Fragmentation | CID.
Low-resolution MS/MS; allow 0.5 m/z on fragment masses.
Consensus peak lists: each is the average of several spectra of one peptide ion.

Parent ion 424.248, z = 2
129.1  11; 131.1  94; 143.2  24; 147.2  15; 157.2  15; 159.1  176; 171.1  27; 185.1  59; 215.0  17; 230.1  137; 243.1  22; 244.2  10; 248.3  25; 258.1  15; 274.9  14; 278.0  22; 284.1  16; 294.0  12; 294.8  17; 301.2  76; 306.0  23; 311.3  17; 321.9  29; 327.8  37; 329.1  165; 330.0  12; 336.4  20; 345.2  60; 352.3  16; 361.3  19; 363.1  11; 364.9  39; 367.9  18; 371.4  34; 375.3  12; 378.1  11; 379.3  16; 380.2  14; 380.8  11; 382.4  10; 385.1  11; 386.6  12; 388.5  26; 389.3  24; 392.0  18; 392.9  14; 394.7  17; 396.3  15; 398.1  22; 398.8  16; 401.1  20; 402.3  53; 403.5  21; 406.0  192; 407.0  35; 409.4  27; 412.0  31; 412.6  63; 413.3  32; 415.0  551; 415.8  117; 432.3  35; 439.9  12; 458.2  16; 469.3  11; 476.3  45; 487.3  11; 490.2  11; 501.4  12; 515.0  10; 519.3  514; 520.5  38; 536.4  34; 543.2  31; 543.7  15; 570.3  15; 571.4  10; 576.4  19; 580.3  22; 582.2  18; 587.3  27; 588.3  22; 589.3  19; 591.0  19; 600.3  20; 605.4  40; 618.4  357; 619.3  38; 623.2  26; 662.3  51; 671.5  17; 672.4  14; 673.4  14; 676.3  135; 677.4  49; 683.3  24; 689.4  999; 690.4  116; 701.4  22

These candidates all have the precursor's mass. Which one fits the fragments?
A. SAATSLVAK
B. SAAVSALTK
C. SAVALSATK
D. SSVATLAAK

B. How many b and y ions does each candidate match? 8 for A, 16 for B, 12 for C and 6 for D.

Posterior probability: 99%
Peaks accounted for: 131.1 a2; 159.1 b2; 230.1 b3; 329.1 b4; 398.1 b5-18; 415.0 precursor-18^2+; 432.3 y4; 519.3 y5; 618.4 y6; 619.3 y6 isotope; 683.3 b8-18; 689.4 y7; 690.4 y7 isotope; 701.4 b8